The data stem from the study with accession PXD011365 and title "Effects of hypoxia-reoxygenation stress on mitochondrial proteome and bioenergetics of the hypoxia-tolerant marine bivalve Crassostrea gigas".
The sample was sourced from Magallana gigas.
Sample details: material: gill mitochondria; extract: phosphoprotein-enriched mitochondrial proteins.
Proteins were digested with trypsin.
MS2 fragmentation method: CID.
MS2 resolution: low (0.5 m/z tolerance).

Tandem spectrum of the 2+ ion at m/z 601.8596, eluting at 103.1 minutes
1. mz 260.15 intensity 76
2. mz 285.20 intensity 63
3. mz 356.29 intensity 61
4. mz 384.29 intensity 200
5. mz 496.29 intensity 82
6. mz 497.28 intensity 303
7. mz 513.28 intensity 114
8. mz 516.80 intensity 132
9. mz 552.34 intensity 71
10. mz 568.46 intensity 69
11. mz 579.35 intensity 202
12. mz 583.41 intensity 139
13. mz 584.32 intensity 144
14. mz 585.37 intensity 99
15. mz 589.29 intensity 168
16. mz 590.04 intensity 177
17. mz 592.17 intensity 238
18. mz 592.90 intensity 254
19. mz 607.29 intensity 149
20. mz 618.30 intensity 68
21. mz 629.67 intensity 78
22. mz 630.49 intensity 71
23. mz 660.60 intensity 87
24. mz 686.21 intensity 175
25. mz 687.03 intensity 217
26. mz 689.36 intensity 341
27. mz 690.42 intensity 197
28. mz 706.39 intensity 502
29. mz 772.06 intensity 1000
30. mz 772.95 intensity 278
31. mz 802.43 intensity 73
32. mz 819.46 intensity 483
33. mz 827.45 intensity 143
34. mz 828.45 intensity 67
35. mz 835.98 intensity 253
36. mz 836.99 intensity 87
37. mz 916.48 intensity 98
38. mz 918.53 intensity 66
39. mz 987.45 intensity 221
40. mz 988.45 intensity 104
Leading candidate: GINVLVPLYSK
How sure: 99%
Alternative assignments: -
Molecular formula: C57H95N13O15; Calculated mass: 1201.7071 Da; Precursor mass error: -2.0 ppm; Bond coverage: 5 of 10; Observed mass: 1201.705 Da
Fragment assignments: 285.20 b3 | 356.29 a4 | 384.29 b4 | 497.28 b5 | 516.80 y9++ | 568.46 a6 | 579.35 b6-NH3 | 589.29 y5-H2O | 592.90 precursor-H2O++ | 607.29 y5 | 689.36 y6-NH3 | 690.42 y6-NH3 isotope | 706.39 y6 | 802.43 y7-NH3 | 819.46 y7 | 918.53 y8